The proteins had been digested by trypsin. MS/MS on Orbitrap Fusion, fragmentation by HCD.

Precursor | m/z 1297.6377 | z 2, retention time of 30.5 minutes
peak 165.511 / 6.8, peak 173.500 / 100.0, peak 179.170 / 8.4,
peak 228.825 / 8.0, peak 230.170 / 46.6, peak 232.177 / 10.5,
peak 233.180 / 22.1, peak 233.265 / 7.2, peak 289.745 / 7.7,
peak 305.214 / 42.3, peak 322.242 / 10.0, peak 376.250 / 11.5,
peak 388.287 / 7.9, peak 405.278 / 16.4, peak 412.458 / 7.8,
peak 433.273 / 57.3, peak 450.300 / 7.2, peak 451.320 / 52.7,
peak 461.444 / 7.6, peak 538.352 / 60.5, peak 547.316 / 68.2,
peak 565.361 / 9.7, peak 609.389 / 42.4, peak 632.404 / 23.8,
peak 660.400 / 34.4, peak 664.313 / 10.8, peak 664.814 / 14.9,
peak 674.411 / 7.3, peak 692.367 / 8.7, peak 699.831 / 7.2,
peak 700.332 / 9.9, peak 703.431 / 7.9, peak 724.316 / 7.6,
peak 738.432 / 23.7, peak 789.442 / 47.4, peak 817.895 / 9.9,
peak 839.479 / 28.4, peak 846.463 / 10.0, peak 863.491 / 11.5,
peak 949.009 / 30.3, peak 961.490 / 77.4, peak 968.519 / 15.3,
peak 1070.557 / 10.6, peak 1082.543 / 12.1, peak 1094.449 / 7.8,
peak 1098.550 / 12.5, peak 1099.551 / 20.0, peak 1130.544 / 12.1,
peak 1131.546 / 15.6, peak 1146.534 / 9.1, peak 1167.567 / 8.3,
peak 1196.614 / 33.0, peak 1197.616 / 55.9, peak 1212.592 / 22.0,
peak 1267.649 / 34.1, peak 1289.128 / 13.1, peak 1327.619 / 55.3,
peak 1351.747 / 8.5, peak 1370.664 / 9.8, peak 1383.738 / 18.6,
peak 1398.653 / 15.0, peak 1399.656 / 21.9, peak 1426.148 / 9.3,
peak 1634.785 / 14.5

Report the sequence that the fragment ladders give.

At charge 2+, a precursor m/z of 1297.6377 gives a neutral mass of 2593.261 Da.

The y ladder begins at 19.018 (water plus a proton) and is read from the C-terminus:
y1 451.320: +432.302 = K(+304.21)
y2 538.352: +87.032 = S
y3 609.389: +71.037 = A
y4 738.432: +129.043 = E
y5 839.479: +101.047 = T
y6 968.519: +129.040 = E
y8 1196.614: +228.095 = a gap that fits D + L/I, or E + V, or M + P, or N + N (order open)
y9 1267.649: +71.035 = A
Between the last y ion and the whole peptide (MH+): 1326.62 = a gap (residues unknown)

For the b series, read from the N-terminus and start from a proton (1.007):
b1 433.273: +432.266 = Q with the terminal +304.21
b2 547.316: +114.043 = N
b3 660.400: +113.084 = L/I
b4 789.442: +129.042 = E
b5 846.463: +57.021 = G
b6 961.490: +115.027 = D
b7 1098.550: +137.060 = H
b8 1212.592: +114.042 = N
b9 1327.619: +115.027 = D
b10 1398.653: +71.034 = A

What the steps support is [TMTpro]-QNLEGDHNDA[gap 228.095]ETEASK[TMTpro]; they leave the rest open. L is written for L/I.

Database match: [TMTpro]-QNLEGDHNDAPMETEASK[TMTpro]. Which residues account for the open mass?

228.095: PM, 228.093 by calculation
Whole peptide: calculated 2593.258 Da, measured 2593.261.

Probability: 99%
Peaks accounted for: 305.21 whole tag, 405.28 a1+, 433.27 b1+, 451.32 y1+, 538.35 y2+, 547.32 b2+, 609.39 y3+, 632.40 a3+, 660.40 b3+, 664.31 b9++, 664.81 b9++ isotope, 699.83 b10++, 700.33 b10++ isotope, 738.43 y4+, 789.44 b4+, 839.48 y5+, 846.46 b5+, 961.49 b6+, 968.52 y6+, 1070.56 a7+, 1082.54 y7-NH3+, 1098.55 b7+, 1196.61 y8+, 1212.59 b8+, 1267.65 y9+, 1289.13 parent-NH3++, 1327.62 b9+, 1370.66 a10+, 1398.65 b10+, 1399.66 b10+ isotope